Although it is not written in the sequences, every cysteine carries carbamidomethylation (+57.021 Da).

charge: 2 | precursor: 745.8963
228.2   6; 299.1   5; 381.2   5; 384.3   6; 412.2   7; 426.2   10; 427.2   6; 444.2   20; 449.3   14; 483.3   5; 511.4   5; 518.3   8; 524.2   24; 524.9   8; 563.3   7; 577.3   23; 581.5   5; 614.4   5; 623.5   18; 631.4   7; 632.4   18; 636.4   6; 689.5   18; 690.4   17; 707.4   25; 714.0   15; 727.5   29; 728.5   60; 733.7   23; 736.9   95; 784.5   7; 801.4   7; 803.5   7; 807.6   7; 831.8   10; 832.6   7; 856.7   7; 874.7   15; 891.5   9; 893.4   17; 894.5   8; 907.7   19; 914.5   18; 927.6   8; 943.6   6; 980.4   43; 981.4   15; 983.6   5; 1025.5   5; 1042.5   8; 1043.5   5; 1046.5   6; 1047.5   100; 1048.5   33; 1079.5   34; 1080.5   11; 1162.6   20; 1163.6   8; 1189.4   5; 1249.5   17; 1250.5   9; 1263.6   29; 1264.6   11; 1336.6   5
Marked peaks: 449.3 y3 +FFK[+8.0142], 577.3 y4 +Q, 690.4 y5 +L, 803.5 y6 +L, 1047.5 y8 +PM[+15.9949], 1162.6 y9 +D, 1263.6 y10 +T, 632.4 y10^2, 689.5 y11^2 +N, 228.2 b2 +LN, 444.2 b4 +TD, 801.4 b7 +PM[+15.9949]L, 914.5 b8 +L, 1042.5 b9 +Q, 1189.4 b10 +F, 1336.6 b11 +F, 623.5 y10-H2O^2, 426.2 b4-H2O, 524.2 b5-NH3, 1025.5 b9-NH3, 736.9 parent-H2O^2, 1043.5 b9 isotope, 1048.5 y8 isotope, 1163.6 y9 isotope, 1264.6 y10 isotope
Match: LNTDPM[+15.9949]LLQFFK[+8.0142] (prob. 0.98)
Mods: oxidation on M6 and a heavy SILAC label on K12 | Elemental formula: C63[13C]6H107N13[15N]2O19S | Precursor error: +3.4 ppm | Backbone bonds with an ion: 10 of 11 | From protein: Ubiquitin carboxyl-terminal hydrolase 7 (USP7, Q93009) | Organism: Homo sapiens

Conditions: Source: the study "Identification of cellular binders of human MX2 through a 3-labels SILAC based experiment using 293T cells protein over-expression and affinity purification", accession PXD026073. The sample was sourced from Homo sapiens. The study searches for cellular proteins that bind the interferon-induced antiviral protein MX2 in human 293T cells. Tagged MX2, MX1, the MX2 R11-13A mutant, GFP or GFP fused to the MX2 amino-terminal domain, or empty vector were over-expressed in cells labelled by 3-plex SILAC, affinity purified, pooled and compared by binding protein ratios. Conditions of this sample: strain: 293T; material: cell lysate; extract: streptavidin affinity purification. The proteins had been digested by trypsin. The measurements were made on LTQ Orbitrap Velos. Fragments were measured at unit resolution, so match them within 0.5 m/z.